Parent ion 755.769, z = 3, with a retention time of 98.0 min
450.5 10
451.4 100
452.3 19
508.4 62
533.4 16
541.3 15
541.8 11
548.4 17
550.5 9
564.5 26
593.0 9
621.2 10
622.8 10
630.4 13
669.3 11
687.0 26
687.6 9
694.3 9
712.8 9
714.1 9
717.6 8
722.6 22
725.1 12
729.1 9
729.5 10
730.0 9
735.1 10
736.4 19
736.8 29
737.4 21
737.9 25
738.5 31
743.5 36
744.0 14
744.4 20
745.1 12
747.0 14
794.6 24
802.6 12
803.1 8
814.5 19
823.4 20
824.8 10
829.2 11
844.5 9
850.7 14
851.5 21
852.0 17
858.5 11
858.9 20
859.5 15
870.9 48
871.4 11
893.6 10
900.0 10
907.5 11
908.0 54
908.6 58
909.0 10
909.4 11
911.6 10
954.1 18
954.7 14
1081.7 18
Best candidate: [TMTpro]-EVPLPAGIYNLDDLK[TMTpro]
Confidence in the match: 0.99
Modifications: a TMTpro tag on the N-terminus and a TMTpro tag on K15; Formula: C92[13C]14H171N19[15N]4O30; Theoretical neutral mass: 2264.2913 Da; Intensity explained: 31%; Cleavages seen: 9 of 14; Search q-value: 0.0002; Protein match: General transcription and DNA repair factor IIH helicase subunit XPD (ERCC2, P18074); Species: Homo sapiens
Annotation:
  451.4 y_1
  452.3 y_1 iso1
  533.4 b_2
  564.5 y_2
  593.0 y_7++
  630.4 b_3
  736.8 b_11++
  743.5 b_4
  794.6 y_4
  893.6 b_6-H2O
  907.5 y_5
  908.0 b_14++
  911.6 b_6
  1081.7 b_8

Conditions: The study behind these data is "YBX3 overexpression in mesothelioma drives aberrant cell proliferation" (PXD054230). Organism: Homo sapiens. Protease for the digest: trypsin. Mass spectrometer: Orbitrap Fusion Lumos. Fragmentation method: CID. The fragment scans are low resolution (about ±0.5 m/z).